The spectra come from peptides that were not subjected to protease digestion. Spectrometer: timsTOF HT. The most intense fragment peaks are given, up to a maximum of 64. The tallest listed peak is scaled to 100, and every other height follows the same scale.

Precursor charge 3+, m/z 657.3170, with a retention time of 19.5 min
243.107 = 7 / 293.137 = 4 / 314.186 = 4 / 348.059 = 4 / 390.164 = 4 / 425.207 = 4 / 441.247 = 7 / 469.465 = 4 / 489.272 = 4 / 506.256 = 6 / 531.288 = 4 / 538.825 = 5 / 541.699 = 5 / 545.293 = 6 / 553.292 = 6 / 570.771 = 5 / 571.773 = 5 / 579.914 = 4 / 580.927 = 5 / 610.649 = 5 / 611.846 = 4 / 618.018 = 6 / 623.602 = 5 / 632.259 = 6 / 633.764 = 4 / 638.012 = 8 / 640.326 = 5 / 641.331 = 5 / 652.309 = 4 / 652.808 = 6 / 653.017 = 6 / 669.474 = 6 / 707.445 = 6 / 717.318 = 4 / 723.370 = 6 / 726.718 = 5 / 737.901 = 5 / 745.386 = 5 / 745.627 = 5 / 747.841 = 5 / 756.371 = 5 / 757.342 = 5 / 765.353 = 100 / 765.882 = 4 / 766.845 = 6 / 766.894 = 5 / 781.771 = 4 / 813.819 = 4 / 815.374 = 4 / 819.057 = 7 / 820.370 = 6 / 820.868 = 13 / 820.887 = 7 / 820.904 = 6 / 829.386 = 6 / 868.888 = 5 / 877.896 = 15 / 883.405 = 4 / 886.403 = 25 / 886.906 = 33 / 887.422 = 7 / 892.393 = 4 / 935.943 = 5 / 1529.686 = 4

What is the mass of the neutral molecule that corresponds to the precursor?
Using (m/z − 1.00728) × 3, the mass is 1968.929 Da.

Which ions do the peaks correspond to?
425.207 is y3 +YDK | 553.292 is y4 +K | 640.326 is y5 +S | 506.256 is y8^2+ +EEI | 570.771 is y9^2+ +E | 652.309 is y10^2+ +Y | 1529.686 is y12 +PE | 765.353 is y12^2+ | 829.386 is y13^2+ +Q | 886.403 is y14^2+ +N | 935.943 is y15^2+ +V | 441.247 is b4 | 820.370 is y13-H2O^2+ | 820.868 is y13-NH3^2+ | 877.896 is y14-NH3^2+ | 243.107 is int. NQ | 390.164 is int. PEY | 652.808 is y10^2+ iso1 | 886.906 is y14^2+ iso1

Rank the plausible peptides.
VVNQPEYEEEISKYDK
Conf.: almost certain

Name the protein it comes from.
2-oxoglutarate dehydrogenase complex component E1 (Ogdh, Q60597), residues 549 to 564.

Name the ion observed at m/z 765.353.
The signal at m/z 765.353 is annotated y12^2+: the last 12 residues (PEYEEEISKYDK), charge 2+.